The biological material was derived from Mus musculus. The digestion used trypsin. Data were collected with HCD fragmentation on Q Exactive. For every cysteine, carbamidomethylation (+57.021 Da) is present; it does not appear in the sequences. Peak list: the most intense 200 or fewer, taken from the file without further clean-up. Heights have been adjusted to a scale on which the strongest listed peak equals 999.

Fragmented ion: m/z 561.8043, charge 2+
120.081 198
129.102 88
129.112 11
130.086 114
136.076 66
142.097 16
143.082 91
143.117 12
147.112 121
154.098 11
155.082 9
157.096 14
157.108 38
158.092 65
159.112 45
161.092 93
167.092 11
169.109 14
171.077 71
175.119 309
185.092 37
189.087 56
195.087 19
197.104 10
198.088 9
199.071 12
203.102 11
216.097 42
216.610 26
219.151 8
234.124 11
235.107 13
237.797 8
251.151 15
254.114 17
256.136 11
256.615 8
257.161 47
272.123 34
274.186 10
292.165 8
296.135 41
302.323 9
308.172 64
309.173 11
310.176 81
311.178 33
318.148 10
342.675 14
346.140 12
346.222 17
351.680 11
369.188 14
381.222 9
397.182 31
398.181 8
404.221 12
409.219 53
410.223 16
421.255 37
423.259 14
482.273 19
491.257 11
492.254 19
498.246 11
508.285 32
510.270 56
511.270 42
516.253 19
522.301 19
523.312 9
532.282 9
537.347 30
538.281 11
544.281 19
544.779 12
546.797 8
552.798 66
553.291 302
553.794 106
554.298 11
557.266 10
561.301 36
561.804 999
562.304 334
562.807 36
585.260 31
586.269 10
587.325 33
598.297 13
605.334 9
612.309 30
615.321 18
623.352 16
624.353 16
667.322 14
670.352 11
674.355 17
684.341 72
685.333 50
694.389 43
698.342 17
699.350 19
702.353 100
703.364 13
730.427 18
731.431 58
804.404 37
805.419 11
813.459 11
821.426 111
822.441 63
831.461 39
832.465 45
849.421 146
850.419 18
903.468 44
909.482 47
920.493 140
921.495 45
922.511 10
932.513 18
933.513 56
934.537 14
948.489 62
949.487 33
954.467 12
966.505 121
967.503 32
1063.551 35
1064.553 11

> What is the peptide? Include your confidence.
RGSQSVSFVR, confident

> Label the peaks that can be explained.
120.081 -> imm. F, 129.112 -> a1, 157.108 -> y1-H2O, 158.092 -> y1-NH3, 175.119 -> y1, 197.104 -> b2-NH3, 198.088 -> internal-SQ-H2O, 216.097 -> internal-SQ, 235.107 -> internal-SF, 257.161 -> y2-NH3, 274.186 -> y2, 342.675 -> b7-H2O 2+, 351.680 -> b7 2+, 421.255 -> y3, 491.257 -> y4-NH3, 498.246 -> b5-H2O, 508.285 -> y4, 516.253 -> b5, 552.798 -> prec-H2O 2+, 553.291 -> prec-NH3 2+, 553.794 -> prec-NH3 2+ iso1, 554.298 -> prec-NH3 2+ iso2, 561.804 -> prec 2+, 562.304 -> prec 2+ iso1, 562.807 -> prec 2+ iso2, 587.325 -> a6, 598.297 -> b6-NH3, 615.321 -> b6, 674.355 -> a7, 684.341 -> b7-H2O, 685.333 -> b7-NH3, 694.389 -> y6, 702.353 -> b7, 805.419 -> y7-NH3, 821.426 -> a8, 822.441 -> y7, 849.421 -> b8, 850.419 -> b8 iso1, 909.482 -> y8, 920.493 -> a9, 921.495 -> a9 iso1, 948.489 -> b9, 949.487 -> b9 iso1, 966.505 -> y9, 967.503 -> y9 iso1

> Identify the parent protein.
Mucin-2 (Fcgbpl1, E9PVG8), residues 496 to 505.

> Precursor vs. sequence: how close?
Theory gives m/z 561.8044; the error is then -0.1 ppm.

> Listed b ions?
b5, b6, b7, b8 and b9.